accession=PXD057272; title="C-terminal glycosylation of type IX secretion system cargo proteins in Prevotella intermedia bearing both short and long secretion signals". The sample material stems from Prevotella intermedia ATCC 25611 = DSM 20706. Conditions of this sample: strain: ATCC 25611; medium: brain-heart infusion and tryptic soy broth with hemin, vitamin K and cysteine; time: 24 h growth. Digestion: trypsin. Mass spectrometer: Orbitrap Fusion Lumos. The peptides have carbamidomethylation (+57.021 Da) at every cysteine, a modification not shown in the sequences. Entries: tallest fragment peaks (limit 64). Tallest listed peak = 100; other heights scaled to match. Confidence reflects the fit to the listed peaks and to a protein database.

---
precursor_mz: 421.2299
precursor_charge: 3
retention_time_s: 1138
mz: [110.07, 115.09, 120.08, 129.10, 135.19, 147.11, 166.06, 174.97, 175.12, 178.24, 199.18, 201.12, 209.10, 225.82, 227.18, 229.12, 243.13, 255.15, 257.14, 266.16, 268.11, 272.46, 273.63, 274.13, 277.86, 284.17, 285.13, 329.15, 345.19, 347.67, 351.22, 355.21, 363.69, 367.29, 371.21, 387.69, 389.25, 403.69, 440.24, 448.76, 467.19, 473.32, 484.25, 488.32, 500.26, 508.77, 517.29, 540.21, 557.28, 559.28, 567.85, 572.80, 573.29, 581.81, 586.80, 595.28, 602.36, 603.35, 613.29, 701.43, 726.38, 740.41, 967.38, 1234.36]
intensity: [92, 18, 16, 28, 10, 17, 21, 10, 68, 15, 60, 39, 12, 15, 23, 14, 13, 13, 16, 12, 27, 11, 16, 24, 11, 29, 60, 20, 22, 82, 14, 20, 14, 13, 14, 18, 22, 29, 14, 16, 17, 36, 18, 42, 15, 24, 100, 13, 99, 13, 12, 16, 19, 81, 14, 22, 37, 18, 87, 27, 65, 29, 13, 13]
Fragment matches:
H immonium: 110.07
y1: 175.12
a2: 201.12
b2: 229.12
y8+++: 345.19
b6++: 387.69
y3: 389.25
y7-NH3++: 440.24
y7++: 448.76
y4: 488.32
y8-NH3++: 508.77
y8++: 517.29
y9-H2O++: 572.80
y9-NH3++: 573.29
y9++: 581.81
y5: 603.35
y6: 740.41
ID: VEHRHDVTIR
Reliability: 0.99
Also possible: nothing close
Theoretical neutral mass: 1260.6687 Da
Precursor error: -0.7 ppm
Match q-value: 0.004
Specificity: one end was not made by the enzyme
Order not shown by the fragments: T8-I9